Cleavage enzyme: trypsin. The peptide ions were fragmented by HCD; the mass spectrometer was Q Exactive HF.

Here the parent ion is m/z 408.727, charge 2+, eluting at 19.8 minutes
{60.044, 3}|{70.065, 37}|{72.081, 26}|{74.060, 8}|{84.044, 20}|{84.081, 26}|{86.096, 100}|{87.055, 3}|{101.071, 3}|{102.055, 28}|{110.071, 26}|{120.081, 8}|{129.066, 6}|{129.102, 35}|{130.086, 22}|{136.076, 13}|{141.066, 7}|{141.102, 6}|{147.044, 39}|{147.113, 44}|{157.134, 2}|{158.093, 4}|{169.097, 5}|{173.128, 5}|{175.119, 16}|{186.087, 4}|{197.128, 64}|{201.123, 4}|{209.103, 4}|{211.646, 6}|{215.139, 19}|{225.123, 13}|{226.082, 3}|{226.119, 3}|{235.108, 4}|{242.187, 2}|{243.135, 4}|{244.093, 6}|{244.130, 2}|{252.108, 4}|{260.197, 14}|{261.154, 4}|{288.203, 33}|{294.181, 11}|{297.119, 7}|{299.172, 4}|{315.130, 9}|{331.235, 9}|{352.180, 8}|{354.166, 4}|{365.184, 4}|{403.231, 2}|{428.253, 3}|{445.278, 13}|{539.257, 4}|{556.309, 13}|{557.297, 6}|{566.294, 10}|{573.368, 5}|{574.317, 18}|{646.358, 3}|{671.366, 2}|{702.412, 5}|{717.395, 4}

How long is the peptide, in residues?
Residue count: 7.

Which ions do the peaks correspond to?
147.11: y1, 260.20: y2, 331.24: y3, 445.28: y4, 574.32: y5, 243.14: b2, 129.10: y1-H2O, 130.09: y1-NH3, 242.19: y2-H2O, 428.25: y4-NH3, 556.31: y5-H2O, 557.30: y5-NH3, 225.12: b2-H2O, 354.17: b3-H2O, 102.06: a1, 215.14: a2, 297.12: internal ENA-H2O, 299.17: internal NAL, 315.13: internal ENA, 84.04: E-H2O immonium, 84.08: K-NH3 immonium, 86.10: L/I immonium, 87.06: N immonium

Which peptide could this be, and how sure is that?
1. ELENALK (99%)

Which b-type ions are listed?
b2.

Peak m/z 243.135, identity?
m/z 243.135 is identified as b2, representing the first 2 residues (EL), charge 1+.